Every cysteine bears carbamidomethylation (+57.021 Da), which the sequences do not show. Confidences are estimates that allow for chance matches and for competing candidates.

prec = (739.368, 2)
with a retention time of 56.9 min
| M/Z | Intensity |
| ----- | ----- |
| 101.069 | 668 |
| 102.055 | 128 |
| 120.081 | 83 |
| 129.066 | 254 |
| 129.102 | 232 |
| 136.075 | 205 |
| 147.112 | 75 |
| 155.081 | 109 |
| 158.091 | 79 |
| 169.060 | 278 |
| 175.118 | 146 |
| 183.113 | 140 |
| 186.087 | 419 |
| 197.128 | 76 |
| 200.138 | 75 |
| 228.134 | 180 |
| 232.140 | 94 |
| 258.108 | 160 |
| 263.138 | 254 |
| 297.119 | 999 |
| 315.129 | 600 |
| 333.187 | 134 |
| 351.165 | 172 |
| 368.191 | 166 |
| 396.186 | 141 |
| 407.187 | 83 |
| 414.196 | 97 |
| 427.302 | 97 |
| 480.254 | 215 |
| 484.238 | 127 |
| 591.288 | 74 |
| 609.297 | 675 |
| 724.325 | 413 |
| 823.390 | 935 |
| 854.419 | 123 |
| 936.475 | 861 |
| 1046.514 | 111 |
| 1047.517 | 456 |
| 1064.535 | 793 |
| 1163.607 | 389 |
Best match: EGQVQIVDEFTGR - 99%
Modified residues: none; Theoretical neutral mass: 1476.7209 Da; Backbone bonds with an ion: 10 of 12; Source protein: Protein translocase subunit SecA (secA, A0AA87NRB2); Protein positions: 337-349; Measured neutral mass: 1476.721 Da; Residues whose order the peaks leave open: E1-Q3
Identified fragments: 101.069 Imm-Q, 102.055 a1, 120.081 Imm-F, 158.091 y1-17, 169.060 b2-18, 175.118 y1, 186.087 internal GQ, 200.138 internal QV-28, 228.134 internal QV, 232.140 y2, 297.119 b3-18, 315.129 b3, 333.187 y3, 396.186 b4-18, 414.196 b4, 480.254 y4, 591.288 y5-18, 609.297 y5, 724.325 y6, 823.390 y7, 936.475 y8, 1046.514 y9-18, 1064.535 y9, 1163.607 y10

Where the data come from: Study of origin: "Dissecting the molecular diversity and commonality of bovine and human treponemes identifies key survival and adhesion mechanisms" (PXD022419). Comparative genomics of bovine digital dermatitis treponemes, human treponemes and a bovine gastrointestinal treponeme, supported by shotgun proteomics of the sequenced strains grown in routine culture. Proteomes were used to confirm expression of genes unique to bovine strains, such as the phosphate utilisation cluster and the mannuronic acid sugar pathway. Recorded for this sample: material: cell pellet. Proteolytic enzyme: trypsin. The mass spectrometer was Q Exactive.